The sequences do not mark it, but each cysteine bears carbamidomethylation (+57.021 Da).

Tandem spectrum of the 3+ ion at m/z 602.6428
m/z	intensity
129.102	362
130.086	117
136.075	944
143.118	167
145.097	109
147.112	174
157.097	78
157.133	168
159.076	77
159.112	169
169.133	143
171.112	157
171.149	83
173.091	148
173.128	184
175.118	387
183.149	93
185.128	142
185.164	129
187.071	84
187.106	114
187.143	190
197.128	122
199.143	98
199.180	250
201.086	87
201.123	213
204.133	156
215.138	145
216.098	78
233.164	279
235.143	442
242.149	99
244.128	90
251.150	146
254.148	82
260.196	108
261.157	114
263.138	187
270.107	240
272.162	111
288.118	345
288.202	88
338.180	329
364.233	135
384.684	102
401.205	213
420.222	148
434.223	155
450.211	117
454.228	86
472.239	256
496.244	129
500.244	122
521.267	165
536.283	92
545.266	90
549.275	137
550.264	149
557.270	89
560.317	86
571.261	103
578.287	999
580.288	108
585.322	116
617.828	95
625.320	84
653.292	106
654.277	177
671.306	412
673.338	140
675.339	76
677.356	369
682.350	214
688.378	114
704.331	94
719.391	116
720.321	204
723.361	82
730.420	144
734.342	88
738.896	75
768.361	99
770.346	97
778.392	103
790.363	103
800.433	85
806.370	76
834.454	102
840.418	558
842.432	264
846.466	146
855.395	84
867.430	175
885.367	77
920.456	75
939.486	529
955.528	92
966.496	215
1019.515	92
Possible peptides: {"SGAQGVGNPVVYVGSTTGR": 0.99}
Mods: none | Elemental formula: C76H124N24O27 | Bonds covered: 11 of 18 | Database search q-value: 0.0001 | Neutral mass: 1804.907 Da | Residues whose order the peaks leave open: S1-A3, Q4-V6, S15-G18
Ions assigned: 175.118 = y1 +R, 521.267 = y5, 578.287 = y6 +G, 677.356 = y7 +V, 840.418 = y8 +Y, 939.486 = y9 +V, 216.098 = b3 +SGA, 500.244 = b6 +QGV, 557.270 = b7 +G, 671.306 = b8 +N, 768.361 = b9 +P, 867.430 = b10 +V, 966.496 = b11 +V, 653.292 = b8-18, 654.277 = b8-17, 244.128 = internal VGS, 136.075 = immonium Y

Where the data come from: Recorded for this sample: organism: Synechococcus; treatment: cyanophage infection. The peptides come from proteins digested with trypsin. MS2 spectra: HCD, acquired on Q Exactive.